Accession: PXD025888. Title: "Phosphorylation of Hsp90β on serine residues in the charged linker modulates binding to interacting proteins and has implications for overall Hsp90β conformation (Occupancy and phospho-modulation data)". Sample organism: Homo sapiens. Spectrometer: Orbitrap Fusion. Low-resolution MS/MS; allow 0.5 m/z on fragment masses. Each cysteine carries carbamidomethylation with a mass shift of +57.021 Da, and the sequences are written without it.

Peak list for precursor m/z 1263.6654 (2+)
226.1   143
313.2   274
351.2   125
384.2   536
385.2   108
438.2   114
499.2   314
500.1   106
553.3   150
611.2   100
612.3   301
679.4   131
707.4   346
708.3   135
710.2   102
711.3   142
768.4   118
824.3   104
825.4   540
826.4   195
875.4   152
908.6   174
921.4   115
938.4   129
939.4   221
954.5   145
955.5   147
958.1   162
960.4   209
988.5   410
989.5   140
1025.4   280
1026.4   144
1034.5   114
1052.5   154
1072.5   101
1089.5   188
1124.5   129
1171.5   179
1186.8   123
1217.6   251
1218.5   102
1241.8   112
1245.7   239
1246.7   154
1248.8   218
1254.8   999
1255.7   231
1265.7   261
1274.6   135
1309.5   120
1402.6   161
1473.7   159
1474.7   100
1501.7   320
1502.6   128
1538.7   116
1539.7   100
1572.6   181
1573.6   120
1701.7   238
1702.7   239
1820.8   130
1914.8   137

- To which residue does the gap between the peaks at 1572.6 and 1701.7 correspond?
  gap=129.1; residue=glutamate (E); residue mass=129.0

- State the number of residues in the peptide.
  The peptide is 26 residues long.

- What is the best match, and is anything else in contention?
  1) SPR[Label:13C(6)15N(4)]PTSAPAITQGQVAEGGVLDASAK[Label:13C(6)15N(2)] (confidence 99%)

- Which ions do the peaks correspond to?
  1254.8: prec-18^2 | 825.4: y9 | 384.2: y4 | 988.5: b10 | 707.4: b7 | 1501.7: b15 | 499.2: y5 | 612.3: y6 | 1025.4: y11 | 313.2: y3 | 1217.6: b12 | 1702.7: b17 13C | 1701.7: b17 | 960.4: a10 | 826.4: y9 13C | 1089.5: b11 | 1572.6: b16 | 1171.5: y24^2 | 908.6: b19^2 | 958.1: b20^2 | 1402.6: b14 | 875.4: b9 | 954.5: y10 | 1026.4: y11 13C | 226.1: y2 | 711.3: y7 | 989.5: b10 13C | 1914.8: b20 | 1274.6: b13 | 708.3: b7 13C | 679.4: a7 | 1124.5: y12 | 1502.6: b15 13C | 351.2: b3 | 1186.8: b25^2 | 1309.5: y14 | 1573.6: b16 13C | 768.4: y8 | 1538.7: y16 | 385.2: y4 13C | 500.1: y5 13C | 1218.5: b12 13C | 1072.5: b11-17 | 1539.7: y16 13C

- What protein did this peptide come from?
  Protein 4.1 (EPB41, P11171), residues 555 to 580.